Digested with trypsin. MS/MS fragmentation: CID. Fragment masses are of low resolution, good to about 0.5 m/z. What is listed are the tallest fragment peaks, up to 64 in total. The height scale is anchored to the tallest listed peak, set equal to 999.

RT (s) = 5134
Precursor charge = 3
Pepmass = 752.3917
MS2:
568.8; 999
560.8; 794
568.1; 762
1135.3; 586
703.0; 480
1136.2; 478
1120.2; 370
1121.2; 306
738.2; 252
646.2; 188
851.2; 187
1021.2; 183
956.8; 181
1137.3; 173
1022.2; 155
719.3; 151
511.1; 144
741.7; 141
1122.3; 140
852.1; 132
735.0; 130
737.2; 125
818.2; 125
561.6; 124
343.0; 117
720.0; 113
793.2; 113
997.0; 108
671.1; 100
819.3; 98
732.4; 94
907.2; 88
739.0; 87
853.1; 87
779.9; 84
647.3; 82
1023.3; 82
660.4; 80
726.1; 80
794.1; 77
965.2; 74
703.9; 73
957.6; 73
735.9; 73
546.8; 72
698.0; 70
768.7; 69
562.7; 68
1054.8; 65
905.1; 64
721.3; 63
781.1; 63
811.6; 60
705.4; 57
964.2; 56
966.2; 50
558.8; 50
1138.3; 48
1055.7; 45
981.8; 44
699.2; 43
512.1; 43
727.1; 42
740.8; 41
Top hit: VYC[+57.0215]PLFAIGVPGYFN[+0.9840]GGVPVK
Conf.: 0.95
Other contenders: -
Calculated monoisotopic mass: 2254.1496 Da; Share of listed intensity explained: 59%; Residues whose order the peaks leave open: V1-Y2, C3-L5, G9-V10, P11-Y13, N15-G17, P19-V20
Matched peaks: 343.0 y3, 511.1 b9^2+ or y10-NH3^2+, 560.8 b10^2+, 568.1 y11^2+, 646.2 y13^2+, 671.1 y7, 703.0 y14^2+, 719.3 b13^2+, 738.2 y15^2+, 793.2 b14^2+, 811.6 y16^2+, 818.2 y8, 851.2 b7, 852.1 b7 isotope, 907.2 b17^2+, 956.8 b18^2+, 997.0 y19^2+, 1021.2 b9 or y10-NH3, 1054.8 b20^2+, 1120.2 b10, 1121.2 b10 isotope, 1135.3 y11, 1136.2 y11 isotope